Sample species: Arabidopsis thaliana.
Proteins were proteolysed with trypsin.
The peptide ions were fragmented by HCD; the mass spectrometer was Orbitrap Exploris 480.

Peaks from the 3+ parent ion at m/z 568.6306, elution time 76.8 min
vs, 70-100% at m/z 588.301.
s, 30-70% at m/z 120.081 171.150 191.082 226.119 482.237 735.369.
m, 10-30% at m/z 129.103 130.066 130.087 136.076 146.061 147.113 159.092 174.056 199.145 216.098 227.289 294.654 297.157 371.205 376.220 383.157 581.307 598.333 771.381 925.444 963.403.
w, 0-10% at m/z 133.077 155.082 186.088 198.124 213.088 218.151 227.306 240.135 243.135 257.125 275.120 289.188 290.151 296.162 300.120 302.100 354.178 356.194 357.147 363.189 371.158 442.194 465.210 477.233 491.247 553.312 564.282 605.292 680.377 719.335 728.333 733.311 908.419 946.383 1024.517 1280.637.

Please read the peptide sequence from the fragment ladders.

Converting the precursor at m/z 568.6306 (3+) to neutral mass gives 1702.870 Da.

y series from the C-terminal end, starting value H2O + H+ (19.018):
y1 147.113: +128.095 = K
y2 218.151: +71.038 = A
y3 289.188: +71.037 = A
y4 376.220: +87.032 = S
y5 491.247: +115.027 = D
y6 588.301: +97.054 = P
y7 735.369: +147.068 = F
y8 925.444: +190.075 = W(+3.99)
y9 1024.517: +99.073 = V
y 1280.637: +256.120 = a gap consistent with Q + Q
The last y ion falls 423.24 short of MH+, which corresponds to a stretch of undetermined residues

b ladder as read from the N-terminus, with a proton (1.007) as the base:
b2 199.145: +198.138 = a gap consistent with V + V
b 680.377: +481.232 = a stretch of undetermined residues

b 199.145 plus y 1280.637 differs from the neutral mass plus two protons by 225.10 = a gap that could be P + Q

From these steps alone: [198.138 Da][225.10 Da][256.120 Da]VW[Trp->Kynurenin]FPDSAAK.

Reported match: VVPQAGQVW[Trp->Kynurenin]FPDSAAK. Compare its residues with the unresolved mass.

VV weighs 198.137, for the gap of 198.138.
PQ weighs 225.111, for the gap of 225.10.
AGQ weighs 256.117, for the gap of 256.120.
Peptide mass: 1702.868 Da (calculated).

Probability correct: 0.90
Explained peaks: 147.113: y1; 218.151: y2; 289.188: y3; 376.220: y4; 491.247: y5; 588.301: y6; 294.654: y6 2+; 735.369: y7; 925.444: y8; 1024.517: y9; 1280.637: y12; 199.145: b2; 680.377: b7; 129.103: y1-H2O; 130.087: y1-NH3; 908.419: y8-NH3; 171.150: a2; 186.088: internal-GQ; 198.124: internal-PQ-CO; 213.088: internal-PD; 226.119: internal-PQ; 257.125: internal-QAG; 290.151: internal-VW[Trp->Kynurenin]; 297.157: internal-PQA; 300.120: internal-PDS; 354.178: internal-PQAG; 356.194: internal-AGQV; 371.158: internal-PDSA; 442.194: internal-PDSAA; 482.237: internal-PQAGQ; 581.307: internal-PQAGQV; 120.081: F immonium; 159.092: W immonium